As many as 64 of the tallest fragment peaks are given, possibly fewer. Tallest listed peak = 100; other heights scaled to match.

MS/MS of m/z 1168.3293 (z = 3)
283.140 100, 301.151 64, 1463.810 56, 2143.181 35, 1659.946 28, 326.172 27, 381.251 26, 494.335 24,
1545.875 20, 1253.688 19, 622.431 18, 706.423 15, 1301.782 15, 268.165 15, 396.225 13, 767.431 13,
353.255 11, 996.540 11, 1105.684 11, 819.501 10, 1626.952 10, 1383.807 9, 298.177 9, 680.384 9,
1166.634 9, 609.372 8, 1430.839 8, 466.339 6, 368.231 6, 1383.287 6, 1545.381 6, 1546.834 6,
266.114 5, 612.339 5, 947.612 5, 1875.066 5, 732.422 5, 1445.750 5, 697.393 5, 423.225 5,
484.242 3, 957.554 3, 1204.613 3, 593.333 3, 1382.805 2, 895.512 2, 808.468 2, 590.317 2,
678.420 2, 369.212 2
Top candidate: VNSIPDIPIGLLKPGDTLPVPLSGLTQSASYVLK (highly likely)
Modified residues: none
Formula: C161H268N38O48
Monoisotopic mass: 3501.9698 Da
Precursor mass error: -1.1 ppm
Explained intensity: 78%
Bond coverage: 12 of 33
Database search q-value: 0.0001
Neutral mass: 3501.966 Da
Assignments:
609.372  y5
680.384  y6
767.431  y7
996.540  y9
1166.634  y11
1253.688  y12
1463.810  y14
732.422  y14(2+)
1659.946  y16
2143.181  y21
1382.805  y27(2+)
1545.381  y30(2+)
301.151  b3
1545.875  y15-NH3
1430.839  y28-NH3(2+)
283.140  b3-H2O
396.225  b4-H2O
268.165  internal PIG
298.177  internal SIP
326.172  internal IPD
381.251  internal IPIG
423.225  internal PDIP
484.242  internal PGDTL
494.335  internal PIGLL
593.333  internal PDIPIG
622.431  internal PIGLLK

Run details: The material is from Arabidopsis thaliana. Enzymatic digestion was performed using trypsin. The data come from Q Exactive.